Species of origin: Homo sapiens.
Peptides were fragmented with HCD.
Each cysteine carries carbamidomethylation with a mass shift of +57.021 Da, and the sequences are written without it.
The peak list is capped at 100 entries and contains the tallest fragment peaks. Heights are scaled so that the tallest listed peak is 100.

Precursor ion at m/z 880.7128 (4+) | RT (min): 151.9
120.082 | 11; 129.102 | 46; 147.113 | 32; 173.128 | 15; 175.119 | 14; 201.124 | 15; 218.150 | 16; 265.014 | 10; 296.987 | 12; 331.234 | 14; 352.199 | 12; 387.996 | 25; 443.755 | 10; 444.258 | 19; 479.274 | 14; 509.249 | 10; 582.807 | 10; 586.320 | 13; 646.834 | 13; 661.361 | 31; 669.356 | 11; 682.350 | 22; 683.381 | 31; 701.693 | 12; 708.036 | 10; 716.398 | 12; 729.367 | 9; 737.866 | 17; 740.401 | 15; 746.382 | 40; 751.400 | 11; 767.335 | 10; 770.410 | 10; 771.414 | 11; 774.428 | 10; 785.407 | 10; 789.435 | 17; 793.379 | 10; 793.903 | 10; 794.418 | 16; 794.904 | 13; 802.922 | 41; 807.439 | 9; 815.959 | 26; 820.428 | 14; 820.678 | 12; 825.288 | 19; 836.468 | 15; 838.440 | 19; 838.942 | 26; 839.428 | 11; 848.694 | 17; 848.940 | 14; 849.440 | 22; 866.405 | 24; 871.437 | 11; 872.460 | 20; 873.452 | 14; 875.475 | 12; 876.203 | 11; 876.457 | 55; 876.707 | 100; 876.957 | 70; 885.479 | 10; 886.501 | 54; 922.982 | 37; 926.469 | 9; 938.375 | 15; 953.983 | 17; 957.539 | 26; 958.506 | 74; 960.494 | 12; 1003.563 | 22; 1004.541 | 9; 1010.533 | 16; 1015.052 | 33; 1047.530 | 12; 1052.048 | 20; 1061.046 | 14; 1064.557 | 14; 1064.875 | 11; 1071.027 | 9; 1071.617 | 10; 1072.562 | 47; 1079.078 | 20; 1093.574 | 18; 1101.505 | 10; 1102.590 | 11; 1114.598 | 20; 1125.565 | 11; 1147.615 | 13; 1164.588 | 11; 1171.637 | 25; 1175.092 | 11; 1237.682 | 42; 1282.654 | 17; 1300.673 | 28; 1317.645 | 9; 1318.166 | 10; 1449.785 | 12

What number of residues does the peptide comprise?
Residue count: 33.

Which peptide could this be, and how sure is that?
KNHEEEVKGLQAQIASSGLTVEVDAPKSQDLAK
Confidence: secure

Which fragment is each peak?
129.102 y1-H2O; 147.113 y1; 201.124 y2-NH3; 218.150 y2; 331.234 y3; 443.755 y8(2+); 479.274 y9(2+); 509.249 b4; 582.807 b10(2+); 586.320 y11(2+); 646.834 b11(2+); 661.361 y6; 669.356 int PKSQDL; 682.350 b12(2+); 737.866 b13-NH3(2+); 746.382 b13(2+); 767.335 b6; 789.435 y7; 793.903 b14-H2O(2+); 794.418 b14-NH3(2+); 802.922 b14(2+); 807.439 y15(2+); 838.440 b15(2+); 838.942 b15(2+) 13C; 848.694 y32(4+); 848.940 y32(4+) 13C; 866.405 b7; 873.452 b16-NH3(2+); 876.203 precursor-H2O(4+); 876.457 precursor-NH3(4+); 876.707 precursor-NH3(4+) 13C; 876.957 precursor-NH3(4+) 13C2; 885.479 y26(3+); 886.501 y8; 922.982 y18(2+); 953.983 b18(2+); 957.539 y9; 958.506 y19(2+); 1004.541 y29(3+); 1010.533 b19(2+); 1015.052 y20(2+); 1047.530 y30(3+); 1052.048 b20-H2O(2+); 1061.046 b20(2+); 1072.562 y10; 1079.078 y21(2+); 1114.598 y22(2+); 1164.588 b10; 1171.637 y11; 1175.092 b22(2+); 1282.654 y12-H2O; 1300.673 y12